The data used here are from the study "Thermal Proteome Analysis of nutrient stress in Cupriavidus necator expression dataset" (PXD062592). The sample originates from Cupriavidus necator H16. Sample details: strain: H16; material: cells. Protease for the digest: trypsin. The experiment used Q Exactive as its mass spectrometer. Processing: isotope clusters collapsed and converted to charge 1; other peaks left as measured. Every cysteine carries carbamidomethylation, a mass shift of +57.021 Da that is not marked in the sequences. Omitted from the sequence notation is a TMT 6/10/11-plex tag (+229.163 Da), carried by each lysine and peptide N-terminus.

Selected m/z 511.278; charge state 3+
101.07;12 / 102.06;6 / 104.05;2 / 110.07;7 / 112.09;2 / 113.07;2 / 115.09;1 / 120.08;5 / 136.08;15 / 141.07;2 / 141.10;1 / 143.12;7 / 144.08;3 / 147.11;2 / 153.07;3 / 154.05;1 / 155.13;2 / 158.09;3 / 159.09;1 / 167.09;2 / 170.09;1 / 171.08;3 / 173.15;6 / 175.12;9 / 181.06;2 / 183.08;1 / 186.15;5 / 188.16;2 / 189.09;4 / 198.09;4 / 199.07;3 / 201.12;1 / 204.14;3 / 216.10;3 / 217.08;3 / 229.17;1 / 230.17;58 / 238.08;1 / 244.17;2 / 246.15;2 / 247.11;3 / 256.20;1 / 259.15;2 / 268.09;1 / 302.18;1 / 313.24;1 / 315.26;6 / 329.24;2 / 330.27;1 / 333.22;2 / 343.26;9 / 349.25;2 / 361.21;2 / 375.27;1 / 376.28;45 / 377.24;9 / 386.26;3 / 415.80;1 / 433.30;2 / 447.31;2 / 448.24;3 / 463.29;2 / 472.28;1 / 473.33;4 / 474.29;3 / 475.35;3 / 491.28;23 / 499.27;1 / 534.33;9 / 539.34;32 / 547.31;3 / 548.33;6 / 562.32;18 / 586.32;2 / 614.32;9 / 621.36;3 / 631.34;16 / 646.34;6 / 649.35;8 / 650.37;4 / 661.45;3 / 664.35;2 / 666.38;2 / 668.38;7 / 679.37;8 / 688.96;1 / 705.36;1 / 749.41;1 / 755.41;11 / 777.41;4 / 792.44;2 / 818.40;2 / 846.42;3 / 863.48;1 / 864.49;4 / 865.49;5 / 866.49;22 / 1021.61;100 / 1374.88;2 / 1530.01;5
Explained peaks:
mz,ion
376.28,y_1
539.34,y_2
668.38,y_3
755.41,y_4
377.24,b_1
491.28,b_2
562.32,b_3
649.35,b_4
777.41,b_5
650.37,y_3-H2O
631.34,b_4-H2O
349.25,a_1
463.29,a_2
534.33,a_3
621.36,a_4
101.07,imm. Q
102.06,imm. E
120.08,imm. F
136.08,imm. Y
230.17,whole tag
Likeliest peptide: FNASQSEYK (prob. 0.99)
Molecular formula: C63[13C]8H108N14[15N]2O21; Intensity explained: 46%; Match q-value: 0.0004; Precursor neutral mass: 1530.812 Da